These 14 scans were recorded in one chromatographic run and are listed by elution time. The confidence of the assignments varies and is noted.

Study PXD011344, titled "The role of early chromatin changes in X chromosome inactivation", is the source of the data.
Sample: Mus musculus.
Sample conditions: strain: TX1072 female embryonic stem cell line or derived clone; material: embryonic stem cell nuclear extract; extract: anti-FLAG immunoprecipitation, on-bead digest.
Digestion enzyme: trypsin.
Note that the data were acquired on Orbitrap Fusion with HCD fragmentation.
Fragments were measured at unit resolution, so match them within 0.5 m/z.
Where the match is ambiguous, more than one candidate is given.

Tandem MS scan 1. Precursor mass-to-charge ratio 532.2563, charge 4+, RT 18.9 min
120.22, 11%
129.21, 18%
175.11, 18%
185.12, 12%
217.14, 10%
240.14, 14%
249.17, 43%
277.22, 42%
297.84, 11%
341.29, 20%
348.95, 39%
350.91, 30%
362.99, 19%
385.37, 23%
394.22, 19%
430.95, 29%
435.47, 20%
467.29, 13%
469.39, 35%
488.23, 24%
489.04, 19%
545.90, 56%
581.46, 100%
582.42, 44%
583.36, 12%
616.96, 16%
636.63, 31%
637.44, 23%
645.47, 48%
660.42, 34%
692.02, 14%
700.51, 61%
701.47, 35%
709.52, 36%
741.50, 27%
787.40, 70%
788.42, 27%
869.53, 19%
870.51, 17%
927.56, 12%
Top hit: RAKLSGSSSTSDVDSPDSAMK
Reliability: about even
Assigned peaks:
b8	787.40
b7	700.51
b4	469.39
b7+i	701.47
b7²⁺	350.91
b10²⁺	488.23
b8²⁺	394.22
y3²⁺	175.11
a1 or y1-H2O	129.21

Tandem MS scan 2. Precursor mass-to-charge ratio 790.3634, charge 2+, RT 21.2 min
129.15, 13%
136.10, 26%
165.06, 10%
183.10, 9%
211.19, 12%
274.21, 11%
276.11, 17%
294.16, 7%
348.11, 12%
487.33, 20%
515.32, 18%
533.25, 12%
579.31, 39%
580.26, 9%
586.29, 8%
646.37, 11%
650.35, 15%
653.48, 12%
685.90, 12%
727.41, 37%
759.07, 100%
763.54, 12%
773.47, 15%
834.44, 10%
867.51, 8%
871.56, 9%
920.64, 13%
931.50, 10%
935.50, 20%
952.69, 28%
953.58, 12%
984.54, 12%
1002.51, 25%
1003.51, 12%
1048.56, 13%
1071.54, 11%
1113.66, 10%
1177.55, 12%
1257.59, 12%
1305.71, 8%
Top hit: MK(me)EEKEEEEQEK
Reliability: highly likely
Assigned peaks:
b4-NH3 or y4-H2O	515.32
y2	276.11
y1-H2O	129.15
y7	920.64
y8	1048.56
y4	533.25
y9	1177.55
b2	274.21

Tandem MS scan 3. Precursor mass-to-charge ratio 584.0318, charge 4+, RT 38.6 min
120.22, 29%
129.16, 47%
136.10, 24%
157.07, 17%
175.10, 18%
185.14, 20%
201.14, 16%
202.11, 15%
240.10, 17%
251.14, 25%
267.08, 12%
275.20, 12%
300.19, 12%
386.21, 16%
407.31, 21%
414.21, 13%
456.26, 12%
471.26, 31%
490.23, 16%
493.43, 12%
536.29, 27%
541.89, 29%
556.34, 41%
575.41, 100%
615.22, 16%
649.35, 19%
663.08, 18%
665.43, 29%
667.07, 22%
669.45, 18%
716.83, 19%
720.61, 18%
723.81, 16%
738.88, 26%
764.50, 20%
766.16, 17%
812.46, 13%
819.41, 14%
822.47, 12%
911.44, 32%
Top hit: no peptide assigned

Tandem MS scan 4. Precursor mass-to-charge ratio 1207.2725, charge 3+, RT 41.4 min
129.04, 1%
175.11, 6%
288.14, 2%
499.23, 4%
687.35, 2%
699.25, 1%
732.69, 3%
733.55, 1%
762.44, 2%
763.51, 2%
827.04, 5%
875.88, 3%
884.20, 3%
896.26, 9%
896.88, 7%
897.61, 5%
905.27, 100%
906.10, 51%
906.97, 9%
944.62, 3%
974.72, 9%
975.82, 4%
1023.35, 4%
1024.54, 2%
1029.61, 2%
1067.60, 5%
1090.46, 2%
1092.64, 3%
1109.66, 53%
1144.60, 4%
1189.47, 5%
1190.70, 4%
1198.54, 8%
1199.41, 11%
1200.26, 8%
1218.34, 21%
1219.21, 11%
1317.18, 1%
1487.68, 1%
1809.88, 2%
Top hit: unidentified

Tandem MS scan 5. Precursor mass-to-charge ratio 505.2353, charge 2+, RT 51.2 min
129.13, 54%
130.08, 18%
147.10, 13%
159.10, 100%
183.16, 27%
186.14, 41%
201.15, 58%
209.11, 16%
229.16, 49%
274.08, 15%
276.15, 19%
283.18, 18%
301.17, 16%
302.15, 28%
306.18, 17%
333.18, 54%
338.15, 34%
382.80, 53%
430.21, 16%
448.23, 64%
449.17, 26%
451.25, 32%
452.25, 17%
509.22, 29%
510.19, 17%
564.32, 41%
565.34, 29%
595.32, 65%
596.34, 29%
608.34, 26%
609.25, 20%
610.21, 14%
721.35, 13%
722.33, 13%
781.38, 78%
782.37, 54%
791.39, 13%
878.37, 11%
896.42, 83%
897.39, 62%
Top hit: no reliable match

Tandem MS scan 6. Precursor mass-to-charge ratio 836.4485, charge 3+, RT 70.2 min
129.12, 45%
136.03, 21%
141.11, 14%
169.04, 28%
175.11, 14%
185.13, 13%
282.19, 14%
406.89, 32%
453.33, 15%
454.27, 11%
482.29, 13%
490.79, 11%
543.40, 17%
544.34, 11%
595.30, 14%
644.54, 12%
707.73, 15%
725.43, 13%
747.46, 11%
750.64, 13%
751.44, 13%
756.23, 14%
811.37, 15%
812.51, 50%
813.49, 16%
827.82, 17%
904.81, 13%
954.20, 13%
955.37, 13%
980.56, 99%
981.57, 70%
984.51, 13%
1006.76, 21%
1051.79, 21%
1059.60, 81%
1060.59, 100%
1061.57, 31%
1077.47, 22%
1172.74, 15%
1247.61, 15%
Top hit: not identified

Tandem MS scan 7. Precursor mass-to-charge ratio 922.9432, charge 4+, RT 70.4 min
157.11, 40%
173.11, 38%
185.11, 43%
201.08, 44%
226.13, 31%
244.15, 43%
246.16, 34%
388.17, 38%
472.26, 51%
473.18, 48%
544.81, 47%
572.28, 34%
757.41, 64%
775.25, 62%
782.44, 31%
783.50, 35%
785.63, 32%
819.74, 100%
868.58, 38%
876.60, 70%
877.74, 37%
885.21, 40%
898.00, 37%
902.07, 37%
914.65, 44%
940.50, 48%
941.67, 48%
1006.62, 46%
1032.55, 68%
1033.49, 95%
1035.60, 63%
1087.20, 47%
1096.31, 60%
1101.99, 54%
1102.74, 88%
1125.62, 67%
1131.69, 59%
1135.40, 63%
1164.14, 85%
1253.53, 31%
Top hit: unknown

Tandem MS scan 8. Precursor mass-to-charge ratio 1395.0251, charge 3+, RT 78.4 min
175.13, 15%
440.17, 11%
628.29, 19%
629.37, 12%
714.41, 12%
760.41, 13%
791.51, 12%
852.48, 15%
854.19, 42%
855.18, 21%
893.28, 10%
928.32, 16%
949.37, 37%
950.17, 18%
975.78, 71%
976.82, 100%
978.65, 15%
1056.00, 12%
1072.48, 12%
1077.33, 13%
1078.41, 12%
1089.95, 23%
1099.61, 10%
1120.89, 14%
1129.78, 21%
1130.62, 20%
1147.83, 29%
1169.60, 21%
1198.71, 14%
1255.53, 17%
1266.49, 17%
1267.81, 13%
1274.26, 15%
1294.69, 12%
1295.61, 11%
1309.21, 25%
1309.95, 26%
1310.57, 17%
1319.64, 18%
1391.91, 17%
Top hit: none found

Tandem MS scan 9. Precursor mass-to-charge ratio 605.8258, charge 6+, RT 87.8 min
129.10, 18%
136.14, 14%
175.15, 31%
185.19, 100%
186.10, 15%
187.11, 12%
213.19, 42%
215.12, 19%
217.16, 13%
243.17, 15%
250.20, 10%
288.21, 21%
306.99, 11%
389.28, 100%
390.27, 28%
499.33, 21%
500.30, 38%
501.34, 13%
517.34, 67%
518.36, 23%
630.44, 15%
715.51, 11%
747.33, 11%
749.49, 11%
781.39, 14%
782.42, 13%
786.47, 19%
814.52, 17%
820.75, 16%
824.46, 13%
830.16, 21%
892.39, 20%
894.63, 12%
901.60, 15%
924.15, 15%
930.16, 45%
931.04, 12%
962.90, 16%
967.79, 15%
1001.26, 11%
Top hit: no reliable match

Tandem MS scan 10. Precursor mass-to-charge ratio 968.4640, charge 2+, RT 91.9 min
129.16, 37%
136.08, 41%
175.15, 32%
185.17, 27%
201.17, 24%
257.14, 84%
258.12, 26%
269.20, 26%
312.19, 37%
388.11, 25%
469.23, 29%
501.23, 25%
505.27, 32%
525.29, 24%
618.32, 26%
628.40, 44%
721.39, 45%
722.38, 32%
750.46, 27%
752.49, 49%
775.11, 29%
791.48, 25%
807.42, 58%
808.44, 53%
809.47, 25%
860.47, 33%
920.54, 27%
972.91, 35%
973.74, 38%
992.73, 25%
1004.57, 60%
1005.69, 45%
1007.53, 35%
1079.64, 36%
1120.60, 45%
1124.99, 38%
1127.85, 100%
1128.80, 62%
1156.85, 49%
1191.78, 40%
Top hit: AANMPDSELFELISENR
Reliability: highly likely
Assigned peaks:
b3	257.14
y9	1120.60
y8	1007.53
y7	860.47
y1	175.15
y4	505.27
y13²⁺	775.11
y5	618.32
b4	388.11

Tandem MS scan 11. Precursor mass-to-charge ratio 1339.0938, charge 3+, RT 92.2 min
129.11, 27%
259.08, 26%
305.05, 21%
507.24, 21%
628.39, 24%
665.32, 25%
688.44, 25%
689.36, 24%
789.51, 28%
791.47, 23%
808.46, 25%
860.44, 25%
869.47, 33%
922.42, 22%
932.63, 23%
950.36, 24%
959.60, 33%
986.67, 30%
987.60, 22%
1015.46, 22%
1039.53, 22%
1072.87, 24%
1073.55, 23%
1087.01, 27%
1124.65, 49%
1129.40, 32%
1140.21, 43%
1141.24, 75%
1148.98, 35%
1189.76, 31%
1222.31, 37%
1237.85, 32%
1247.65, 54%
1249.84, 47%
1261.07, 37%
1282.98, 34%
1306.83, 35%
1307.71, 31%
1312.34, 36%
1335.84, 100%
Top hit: unassigned

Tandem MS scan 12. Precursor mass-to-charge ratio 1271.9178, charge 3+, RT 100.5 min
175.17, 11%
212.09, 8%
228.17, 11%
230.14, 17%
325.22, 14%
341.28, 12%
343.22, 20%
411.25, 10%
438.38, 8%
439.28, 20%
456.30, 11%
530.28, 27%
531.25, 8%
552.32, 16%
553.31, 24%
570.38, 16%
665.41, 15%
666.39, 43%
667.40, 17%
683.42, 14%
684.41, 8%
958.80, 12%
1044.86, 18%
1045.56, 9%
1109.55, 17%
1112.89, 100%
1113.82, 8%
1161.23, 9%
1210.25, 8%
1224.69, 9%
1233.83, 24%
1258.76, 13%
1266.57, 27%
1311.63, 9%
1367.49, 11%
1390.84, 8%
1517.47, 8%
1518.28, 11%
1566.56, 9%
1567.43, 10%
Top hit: unidentified

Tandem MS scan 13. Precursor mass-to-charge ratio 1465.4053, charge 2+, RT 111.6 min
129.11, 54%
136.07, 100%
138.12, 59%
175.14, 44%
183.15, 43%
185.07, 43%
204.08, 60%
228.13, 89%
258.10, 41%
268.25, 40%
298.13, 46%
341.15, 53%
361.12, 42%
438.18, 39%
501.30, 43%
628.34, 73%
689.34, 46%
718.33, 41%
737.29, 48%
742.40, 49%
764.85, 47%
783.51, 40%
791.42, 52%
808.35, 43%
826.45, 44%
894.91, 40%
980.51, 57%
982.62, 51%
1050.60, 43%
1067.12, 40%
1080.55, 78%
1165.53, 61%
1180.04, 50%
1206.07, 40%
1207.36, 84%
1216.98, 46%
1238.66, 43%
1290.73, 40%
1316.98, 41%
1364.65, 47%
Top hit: unassigned

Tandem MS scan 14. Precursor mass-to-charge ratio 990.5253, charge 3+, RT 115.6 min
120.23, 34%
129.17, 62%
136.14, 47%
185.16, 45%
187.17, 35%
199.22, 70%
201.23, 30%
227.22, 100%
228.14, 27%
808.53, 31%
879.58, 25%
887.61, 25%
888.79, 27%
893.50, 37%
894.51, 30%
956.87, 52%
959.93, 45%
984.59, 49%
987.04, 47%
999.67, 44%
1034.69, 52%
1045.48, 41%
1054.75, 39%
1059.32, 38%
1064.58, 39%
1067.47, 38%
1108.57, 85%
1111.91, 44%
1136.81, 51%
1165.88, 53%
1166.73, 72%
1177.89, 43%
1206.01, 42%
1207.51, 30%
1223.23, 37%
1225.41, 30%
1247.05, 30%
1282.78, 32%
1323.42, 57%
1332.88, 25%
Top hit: none found